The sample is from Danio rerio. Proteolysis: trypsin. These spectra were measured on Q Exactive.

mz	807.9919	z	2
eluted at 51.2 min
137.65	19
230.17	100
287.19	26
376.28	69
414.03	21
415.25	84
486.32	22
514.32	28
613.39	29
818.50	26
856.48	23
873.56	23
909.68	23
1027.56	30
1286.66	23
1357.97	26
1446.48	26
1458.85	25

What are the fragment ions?
| m/z | ion |
|---|---|
| 230.17 | intact tag |
| 287.19 | b1 |
| 376.28 | y1 |
| 415.25 | b2 |
| 486.32 | a3 |
| 514.32 | b3 |
| 613.39 | b4 |
| 873.56 | y6 |
| 1027.56 | b8 |

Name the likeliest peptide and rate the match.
{"(tmt)-GQVVEGLDVIK(tmt)": 0.99}